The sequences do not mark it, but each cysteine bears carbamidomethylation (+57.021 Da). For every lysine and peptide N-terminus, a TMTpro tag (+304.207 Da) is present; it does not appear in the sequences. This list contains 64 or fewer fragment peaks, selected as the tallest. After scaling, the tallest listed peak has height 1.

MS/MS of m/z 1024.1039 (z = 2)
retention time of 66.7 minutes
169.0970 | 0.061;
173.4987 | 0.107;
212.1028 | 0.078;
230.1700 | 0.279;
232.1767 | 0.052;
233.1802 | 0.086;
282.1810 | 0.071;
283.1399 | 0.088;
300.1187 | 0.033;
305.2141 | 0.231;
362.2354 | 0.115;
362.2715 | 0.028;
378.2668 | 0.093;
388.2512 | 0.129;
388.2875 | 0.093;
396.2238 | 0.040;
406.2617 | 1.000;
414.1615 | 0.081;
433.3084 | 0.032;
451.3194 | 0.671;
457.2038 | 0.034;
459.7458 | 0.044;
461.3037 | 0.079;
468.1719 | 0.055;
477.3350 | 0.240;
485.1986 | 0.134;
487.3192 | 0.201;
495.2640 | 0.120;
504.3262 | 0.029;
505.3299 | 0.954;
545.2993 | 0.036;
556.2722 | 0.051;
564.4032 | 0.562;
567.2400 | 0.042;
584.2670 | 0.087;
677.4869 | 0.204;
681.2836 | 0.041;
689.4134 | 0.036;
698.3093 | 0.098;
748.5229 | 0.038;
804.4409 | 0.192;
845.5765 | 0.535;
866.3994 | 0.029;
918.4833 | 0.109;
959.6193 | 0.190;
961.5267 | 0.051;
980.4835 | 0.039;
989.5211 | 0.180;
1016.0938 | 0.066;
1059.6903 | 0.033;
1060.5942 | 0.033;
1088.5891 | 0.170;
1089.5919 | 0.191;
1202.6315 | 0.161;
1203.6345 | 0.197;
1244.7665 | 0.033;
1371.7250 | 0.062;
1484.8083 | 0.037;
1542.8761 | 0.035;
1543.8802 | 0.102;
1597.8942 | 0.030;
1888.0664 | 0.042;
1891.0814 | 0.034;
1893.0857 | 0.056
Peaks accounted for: 451.3194 is y1 +K; 564.4032 is y2 +L; 677.4869 is y3 +I; 748.5229 is y4 +A; 845.5765 is y5 +P; 959.6193 is y6 +N; 1542.8761 is y12; 406.2617 is b1 +T; 505.3299 is b2 +V; 689.4134 is b4 +PS; 804.4409 is b5 +D; 918.4833 is b6 +N; 989.5211 is b7 +A; 1088.5891 is b8 +V; 1202.6315 is b9 +N; 433.3084 is y1-H2O; 487.3192 is b2-H2O; 378.2668 is a1; 477.3350 is a2; 961.5267 is a7; 1060.5942 is a8; 169.0970 is int PA; 212.1028 is int NP; 282.1810 is int PAI; 283.1399 is int NPA; 300.1187 is int PSD; 396.2238 is int NPAI; 414.1615 is int PSDN; 485.1986 is int PSDNA; 584.2670 is int PSDNAV; 305.2141 is tag ion; 1089.5919 is b8 isotope; 1203.6345 is b9 isotope
First choice: TVPSDNAVNPAILK
ID confidence: very strong
Monoisotopic mass: 2046.1970 Da | Precursor error: -1.8 ppm | Explained intensity: 77% | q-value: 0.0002 | Protein: Gamma-aminobutyric acid type B receptor subunit 2 (Gabbr2, O88871) | Position in protein: 174-187 | Observed mass: 2046.193 Da | Order not fixed by the main ion series: P3-S4

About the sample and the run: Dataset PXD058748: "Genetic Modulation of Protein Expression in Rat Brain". The material is from Rattus norvegicus. The sample: material: whole brain. Cleavage enzyme: trypsin. Tandem mass spectra were obtained on Orbitrap Fusion by means of HCD fragmentation.